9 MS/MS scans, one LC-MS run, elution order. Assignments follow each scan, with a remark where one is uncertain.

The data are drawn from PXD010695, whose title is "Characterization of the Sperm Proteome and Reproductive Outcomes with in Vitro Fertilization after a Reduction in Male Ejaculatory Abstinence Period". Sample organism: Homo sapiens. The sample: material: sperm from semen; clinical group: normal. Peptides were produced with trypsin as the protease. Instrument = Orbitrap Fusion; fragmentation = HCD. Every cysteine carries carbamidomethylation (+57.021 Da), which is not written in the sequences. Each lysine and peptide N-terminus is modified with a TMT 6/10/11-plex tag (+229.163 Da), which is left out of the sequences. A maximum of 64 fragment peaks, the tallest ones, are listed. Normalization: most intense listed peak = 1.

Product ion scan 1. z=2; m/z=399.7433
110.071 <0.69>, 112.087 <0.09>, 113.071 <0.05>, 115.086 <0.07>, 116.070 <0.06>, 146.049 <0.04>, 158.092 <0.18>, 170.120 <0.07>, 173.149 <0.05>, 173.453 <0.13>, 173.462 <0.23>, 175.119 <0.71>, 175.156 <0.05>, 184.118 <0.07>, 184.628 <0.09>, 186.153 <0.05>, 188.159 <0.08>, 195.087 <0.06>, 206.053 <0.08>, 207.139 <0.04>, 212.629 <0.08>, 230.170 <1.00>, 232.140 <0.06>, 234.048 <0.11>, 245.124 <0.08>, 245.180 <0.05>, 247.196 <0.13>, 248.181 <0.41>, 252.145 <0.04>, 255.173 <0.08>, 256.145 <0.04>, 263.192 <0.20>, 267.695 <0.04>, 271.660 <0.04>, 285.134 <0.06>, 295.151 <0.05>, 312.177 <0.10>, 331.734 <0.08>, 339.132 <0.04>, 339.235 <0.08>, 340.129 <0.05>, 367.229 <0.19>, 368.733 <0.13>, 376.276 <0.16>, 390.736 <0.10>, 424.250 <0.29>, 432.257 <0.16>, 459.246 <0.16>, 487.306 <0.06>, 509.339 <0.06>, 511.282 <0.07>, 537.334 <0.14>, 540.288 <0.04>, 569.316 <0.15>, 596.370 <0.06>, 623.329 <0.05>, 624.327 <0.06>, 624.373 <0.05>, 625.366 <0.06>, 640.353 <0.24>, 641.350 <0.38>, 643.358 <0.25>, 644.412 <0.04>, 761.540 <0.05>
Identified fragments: none
Sequences that fit: not identified

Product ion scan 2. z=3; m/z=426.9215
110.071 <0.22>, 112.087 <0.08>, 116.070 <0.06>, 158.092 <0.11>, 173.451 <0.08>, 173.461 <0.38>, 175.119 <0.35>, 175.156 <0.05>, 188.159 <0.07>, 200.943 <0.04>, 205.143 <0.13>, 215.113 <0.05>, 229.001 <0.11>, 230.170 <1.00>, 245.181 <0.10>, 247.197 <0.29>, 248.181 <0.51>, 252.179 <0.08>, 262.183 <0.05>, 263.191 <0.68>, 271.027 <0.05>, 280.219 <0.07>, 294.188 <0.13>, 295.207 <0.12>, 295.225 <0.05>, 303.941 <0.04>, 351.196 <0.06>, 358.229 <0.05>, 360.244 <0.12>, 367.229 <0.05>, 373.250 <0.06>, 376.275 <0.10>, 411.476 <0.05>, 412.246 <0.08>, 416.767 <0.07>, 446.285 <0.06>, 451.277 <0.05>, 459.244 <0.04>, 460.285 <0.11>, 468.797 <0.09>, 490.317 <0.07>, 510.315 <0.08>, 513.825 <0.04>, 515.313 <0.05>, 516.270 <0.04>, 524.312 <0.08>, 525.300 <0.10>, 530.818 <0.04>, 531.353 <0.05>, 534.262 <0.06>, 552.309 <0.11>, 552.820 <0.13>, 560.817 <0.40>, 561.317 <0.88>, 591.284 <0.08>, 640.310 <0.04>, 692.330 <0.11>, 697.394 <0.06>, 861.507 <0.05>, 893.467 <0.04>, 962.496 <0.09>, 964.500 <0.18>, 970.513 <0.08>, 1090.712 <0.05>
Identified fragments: cleaved tag 230.170, y1 175.119, b7++ 552.820, b5++ 460.285, y1-NH3 158.092, y7 692.330, y6 591.284, b6++ 524.312, imm(R-NH3) 112.087, b4++ 416.767, b3++ 373.250, y5 534.262, b5-H2O++ 451.277, y2-NH3 215.113
Sequences that fit:
#1 KTGSSQGR 0.90

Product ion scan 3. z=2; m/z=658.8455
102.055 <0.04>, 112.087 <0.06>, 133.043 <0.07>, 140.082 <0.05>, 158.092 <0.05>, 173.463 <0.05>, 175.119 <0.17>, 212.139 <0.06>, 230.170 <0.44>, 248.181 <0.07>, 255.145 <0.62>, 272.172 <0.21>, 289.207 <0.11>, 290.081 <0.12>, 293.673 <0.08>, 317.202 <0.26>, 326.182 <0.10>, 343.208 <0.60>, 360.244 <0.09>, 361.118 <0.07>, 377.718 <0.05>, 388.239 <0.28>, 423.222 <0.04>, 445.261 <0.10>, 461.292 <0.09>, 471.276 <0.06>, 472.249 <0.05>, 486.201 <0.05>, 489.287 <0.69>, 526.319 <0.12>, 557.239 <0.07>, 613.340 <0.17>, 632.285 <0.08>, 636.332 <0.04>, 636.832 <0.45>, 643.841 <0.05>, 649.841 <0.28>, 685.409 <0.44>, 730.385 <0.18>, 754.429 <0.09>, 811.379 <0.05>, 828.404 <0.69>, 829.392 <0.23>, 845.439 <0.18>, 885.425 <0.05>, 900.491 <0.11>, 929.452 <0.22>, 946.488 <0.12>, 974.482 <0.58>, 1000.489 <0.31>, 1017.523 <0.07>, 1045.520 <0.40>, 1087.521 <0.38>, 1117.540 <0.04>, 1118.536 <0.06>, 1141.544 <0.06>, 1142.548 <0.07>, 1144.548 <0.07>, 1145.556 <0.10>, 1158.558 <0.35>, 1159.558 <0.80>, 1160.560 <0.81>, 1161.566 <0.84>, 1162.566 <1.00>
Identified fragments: b3 489.287, y7 828.404, y2-NH3 255.145, y3 343.208, b7 974.482, b5 685.409, cleaved tag 230.170, b8 1045.520, y9 1000.489, b2 388.239, parent-H2O++ 649.841, b1 317.202, y8 929.452, y2 272.172, b6 845.439, y1 175.119, a7 946.488, internal CE 290.081, a1 289.207, y3-NH3 326.182, a3 461.292, a2 360.244, y5 632.285, imm(C(cam)) 133.043, a8 1017.523, internal CEA 361.118, internal PVCEA 557.239, b3-H2O 471.276, imm(R-NH3) 112.087, y4 472.249, y7-NH3 811.379, y1-NH3 158.092, internal PVCE 486.201, imm(E) 102.055
Sequences that fit:
#1 SATPVCEAPR 0.99

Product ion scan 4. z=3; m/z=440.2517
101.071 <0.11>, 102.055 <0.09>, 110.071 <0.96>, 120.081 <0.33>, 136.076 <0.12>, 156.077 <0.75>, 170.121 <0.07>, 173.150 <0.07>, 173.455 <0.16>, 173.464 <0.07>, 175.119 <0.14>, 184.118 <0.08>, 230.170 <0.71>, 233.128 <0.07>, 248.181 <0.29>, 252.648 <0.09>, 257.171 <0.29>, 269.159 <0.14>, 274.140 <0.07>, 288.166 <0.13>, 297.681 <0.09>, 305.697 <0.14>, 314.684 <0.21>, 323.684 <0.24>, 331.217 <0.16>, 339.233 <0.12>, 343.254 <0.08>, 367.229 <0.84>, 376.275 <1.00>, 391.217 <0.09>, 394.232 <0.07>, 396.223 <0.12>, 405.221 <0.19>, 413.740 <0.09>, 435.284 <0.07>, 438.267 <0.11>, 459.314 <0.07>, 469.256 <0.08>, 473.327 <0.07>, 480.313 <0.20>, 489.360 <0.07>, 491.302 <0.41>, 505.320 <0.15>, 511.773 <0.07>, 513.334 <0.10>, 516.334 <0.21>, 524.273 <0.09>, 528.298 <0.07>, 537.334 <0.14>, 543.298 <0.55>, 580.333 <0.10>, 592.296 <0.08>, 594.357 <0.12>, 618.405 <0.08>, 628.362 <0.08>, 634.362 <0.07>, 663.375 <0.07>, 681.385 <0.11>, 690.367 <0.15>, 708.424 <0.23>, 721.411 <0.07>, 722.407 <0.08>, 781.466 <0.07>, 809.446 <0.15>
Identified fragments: none
Sequences that fit: unidentified

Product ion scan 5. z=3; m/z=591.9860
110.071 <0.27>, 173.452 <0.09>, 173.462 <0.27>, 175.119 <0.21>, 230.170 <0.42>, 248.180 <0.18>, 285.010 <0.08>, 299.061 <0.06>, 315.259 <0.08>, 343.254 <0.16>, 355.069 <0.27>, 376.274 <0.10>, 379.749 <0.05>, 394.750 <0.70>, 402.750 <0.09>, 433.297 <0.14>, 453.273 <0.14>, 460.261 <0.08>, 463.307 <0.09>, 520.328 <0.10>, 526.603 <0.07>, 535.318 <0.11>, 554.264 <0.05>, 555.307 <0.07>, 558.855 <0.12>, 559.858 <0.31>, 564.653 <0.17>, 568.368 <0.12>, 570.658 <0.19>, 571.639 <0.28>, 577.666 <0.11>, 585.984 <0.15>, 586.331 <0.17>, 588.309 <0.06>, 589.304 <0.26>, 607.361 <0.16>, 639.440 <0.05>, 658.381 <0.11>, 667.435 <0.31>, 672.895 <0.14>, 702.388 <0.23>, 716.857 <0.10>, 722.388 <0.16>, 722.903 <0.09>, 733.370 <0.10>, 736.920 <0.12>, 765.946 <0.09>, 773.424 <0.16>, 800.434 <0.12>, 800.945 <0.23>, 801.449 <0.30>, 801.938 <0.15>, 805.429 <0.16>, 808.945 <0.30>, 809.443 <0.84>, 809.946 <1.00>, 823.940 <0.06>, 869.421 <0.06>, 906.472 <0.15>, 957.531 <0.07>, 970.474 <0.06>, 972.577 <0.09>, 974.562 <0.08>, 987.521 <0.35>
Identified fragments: cleaved tag 230.170, b4 667.435, imm(H) 110.071, parent-CH4SO+++ 570.658, y4 607.361, b1 343.254, y5 722.388, y6-CH4SO 805.429, parent-H2O+++ 585.984, y7-CH4SO 906.472, b6++ 453.273, y2 433.297, b3 568.368, y3 520.328, y1 376.274, b5++ 402.750, a1 315.259, y6 869.421, y7 970.474, y8++ 554.264, a4 639.440
Sequences that fit:
#1 IPQVHTM(ox)DSSGK 0.90

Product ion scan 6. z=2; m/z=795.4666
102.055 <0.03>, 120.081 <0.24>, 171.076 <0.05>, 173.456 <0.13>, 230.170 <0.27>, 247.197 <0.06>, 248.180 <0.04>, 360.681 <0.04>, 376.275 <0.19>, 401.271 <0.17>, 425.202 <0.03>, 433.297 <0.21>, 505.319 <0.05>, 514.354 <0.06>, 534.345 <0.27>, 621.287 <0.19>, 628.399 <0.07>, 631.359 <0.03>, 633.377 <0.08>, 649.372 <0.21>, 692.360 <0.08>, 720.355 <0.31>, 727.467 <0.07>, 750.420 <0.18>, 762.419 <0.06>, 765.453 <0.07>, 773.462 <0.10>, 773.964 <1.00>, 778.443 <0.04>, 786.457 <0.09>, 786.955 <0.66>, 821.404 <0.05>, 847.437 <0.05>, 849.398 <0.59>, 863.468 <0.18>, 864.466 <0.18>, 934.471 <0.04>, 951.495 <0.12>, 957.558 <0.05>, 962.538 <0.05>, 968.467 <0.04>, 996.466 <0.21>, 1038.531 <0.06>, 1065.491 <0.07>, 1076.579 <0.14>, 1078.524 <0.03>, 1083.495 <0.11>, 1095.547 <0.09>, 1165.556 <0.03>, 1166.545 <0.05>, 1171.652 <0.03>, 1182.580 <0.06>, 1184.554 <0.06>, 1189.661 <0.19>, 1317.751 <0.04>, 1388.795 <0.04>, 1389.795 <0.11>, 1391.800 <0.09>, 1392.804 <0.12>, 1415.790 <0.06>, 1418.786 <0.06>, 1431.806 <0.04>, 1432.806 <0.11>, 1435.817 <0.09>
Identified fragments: parent-NH3++ 786.955, cleaved tag 230.170, y1 376.275, parent-H2O++ 786.457, y3 633.377, y4 762.419, b6 957.558, y2 505.319, imm(E) 102.055
Sequences that fit:
#1 RVTELEQEK 0.55

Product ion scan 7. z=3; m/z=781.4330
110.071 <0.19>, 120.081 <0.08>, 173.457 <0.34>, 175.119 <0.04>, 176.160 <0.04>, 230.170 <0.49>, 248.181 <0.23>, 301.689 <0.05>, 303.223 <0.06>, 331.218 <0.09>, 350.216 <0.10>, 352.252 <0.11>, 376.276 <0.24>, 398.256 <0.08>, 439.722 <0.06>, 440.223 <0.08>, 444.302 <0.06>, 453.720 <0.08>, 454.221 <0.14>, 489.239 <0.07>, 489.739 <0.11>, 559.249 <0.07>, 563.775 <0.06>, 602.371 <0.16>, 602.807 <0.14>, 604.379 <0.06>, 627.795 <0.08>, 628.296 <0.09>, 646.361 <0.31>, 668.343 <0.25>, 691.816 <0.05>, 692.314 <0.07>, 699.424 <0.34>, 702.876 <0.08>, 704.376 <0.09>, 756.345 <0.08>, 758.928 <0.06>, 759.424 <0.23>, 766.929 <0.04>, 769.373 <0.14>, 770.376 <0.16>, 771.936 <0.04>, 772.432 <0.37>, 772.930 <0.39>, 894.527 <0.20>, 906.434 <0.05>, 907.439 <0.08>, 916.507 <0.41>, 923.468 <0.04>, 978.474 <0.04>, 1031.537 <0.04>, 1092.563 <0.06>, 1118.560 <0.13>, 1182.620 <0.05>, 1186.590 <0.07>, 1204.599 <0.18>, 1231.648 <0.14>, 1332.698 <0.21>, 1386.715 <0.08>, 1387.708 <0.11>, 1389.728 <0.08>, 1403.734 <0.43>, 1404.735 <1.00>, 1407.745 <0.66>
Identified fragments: none
Sequences that fit: unidentified

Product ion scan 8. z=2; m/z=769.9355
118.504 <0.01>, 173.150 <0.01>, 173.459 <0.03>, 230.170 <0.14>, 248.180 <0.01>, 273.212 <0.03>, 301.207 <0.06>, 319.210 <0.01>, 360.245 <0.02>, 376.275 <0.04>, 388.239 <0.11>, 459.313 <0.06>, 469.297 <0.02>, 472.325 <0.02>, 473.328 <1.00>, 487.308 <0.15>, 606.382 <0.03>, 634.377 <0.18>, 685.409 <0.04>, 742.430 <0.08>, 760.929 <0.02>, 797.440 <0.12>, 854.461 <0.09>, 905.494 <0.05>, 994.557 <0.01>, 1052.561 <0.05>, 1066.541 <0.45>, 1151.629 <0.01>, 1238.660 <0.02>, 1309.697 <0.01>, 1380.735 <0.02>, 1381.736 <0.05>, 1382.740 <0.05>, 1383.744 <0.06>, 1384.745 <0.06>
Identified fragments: y2 473.328, b8 1066.541, b4 634.377, b3 487.308, cleaved tag 230.170, b5 797.440, b2 388.239, b6 854.461, y5 742.430, b1 301.207, a3 459.313, y6 905.494, y7 1052.561, y1 376.275, y4 685.409, a4 606.382, a1 273.212, y9 1238.660, parent-H2O++ 760.929, b3-H2O 469.297, a2 360.245, y8 1151.629
Sequences that fit:
#1 ASVFYGPDPK 0.99

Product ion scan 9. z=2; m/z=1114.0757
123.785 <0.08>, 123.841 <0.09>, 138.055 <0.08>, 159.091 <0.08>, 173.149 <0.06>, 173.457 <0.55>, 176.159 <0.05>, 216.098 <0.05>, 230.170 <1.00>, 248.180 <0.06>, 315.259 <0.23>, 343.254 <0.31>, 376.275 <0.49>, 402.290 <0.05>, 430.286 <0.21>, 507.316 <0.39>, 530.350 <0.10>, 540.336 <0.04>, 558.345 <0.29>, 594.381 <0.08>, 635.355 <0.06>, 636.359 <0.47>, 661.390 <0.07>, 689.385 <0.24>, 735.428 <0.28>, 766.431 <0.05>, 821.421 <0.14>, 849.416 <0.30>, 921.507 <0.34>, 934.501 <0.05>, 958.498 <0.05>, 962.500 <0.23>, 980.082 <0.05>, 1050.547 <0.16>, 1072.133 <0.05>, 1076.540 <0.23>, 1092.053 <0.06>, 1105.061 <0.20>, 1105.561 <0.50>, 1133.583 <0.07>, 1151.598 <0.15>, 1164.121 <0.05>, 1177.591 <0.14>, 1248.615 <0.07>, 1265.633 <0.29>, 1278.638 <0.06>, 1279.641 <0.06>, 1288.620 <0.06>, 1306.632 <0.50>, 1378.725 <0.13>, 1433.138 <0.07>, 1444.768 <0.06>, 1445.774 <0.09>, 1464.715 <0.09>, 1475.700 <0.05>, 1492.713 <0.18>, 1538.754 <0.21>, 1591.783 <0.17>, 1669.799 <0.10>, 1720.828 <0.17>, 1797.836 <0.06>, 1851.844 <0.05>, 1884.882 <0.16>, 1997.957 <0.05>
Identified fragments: cleaved tag 230.170, b9 1306.632, parent-NH3++ 1105.561, y1 376.275, y3 636.359, y2 507.316, y5 921.507, b1 343.254, b5 849.416, y8 1265.633, b3 558.345, y4 735.428, b4 689.385, b6 962.500, b7 1076.540, a1 315.259, y10 1538.754, b2 430.286, parent-H2O++ 1105.061, b10 1492.713, b12 1720.828, b11 1591.783, y13 1884.882, y6 1050.547, y7 1151.598, b8 1177.591, a5 821.421, y9 1378.725, a3 530.350, y11 1669.799, a10 1464.715, imm(W) 159.091, y7-H2O 1133.583, a4 661.390, y8-NH3 1248.615, a9 13C 1279.641, b9-H2O 1288.620, a9 1278.638, a6 934.501, a2 402.290, internal SQ 216.098, b3-H2O 540.336
Sequences that fit:
#1 LSQMCLNTEWVEMK 0.99